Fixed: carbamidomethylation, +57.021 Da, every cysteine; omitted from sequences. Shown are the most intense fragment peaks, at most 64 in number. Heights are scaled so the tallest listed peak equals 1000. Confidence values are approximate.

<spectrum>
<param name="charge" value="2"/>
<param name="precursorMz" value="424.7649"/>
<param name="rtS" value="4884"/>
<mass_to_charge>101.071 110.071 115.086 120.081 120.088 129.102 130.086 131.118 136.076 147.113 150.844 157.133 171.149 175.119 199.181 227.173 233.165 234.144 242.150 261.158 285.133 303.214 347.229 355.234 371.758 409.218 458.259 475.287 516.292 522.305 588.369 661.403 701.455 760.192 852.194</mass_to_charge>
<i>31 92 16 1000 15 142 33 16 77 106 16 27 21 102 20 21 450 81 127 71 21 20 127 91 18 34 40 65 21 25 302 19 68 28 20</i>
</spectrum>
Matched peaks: {"147.113": "y(1)+ +K", "234.144": "y(2)+ +S", "347.229": "y(3)+ +L", "475.287": "y(4)+ +Q", "588.369": "y(5)+ +I", "701.455": "y(6)+ +L", "261.158": "b(2)+ +FL", "129.102": "y(1)-H2O+", "130.086": "y(1)-NH3+", "458.259": "y(4)-NH3+", "233.165": "a(2)+", "199.181": "internal LI-CO", "227.173": "internal LI", "242.150": "internal IQ", "355.234": "internal LIQ", "101.071": "imm Q", "120.081": "imm F"}
ID: FLIQLSK (99%)
Molecular formula: C41H69N9O10
Calculated mass: 847.5167 Da
Precursor mass error: -1.8 ppm
Intensity explained: 83%
Measured neutral mass: 847.515 Da
Order taken from the database: none

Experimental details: Species: Mus musculus. Endogenous KAT6B was tagged at its N-terminus with FLAG-HA by CRISPR editing in mouse E14 embryonic stem cells, and KAT6B with its associated proteins was purified from nuclear extract by anti-FLAG affinity purification to identify interaction partners. Three replicate purifications were analysed. Sample conditions: strain: E14 embryonic stem cells; material: nuclear extract; genotype: endogenous N-terminal FLAG-HA-tagged Kat6b; treatment: FLAG affinity purification, bait KAT6B; extract: anti-FLAG pull-down eluate, in-gel trypsin digest. The protein sample was treated with trypsin for digestion. Spectra were recorded on Orbitrap Fusion Lumos using HCD fragmentation.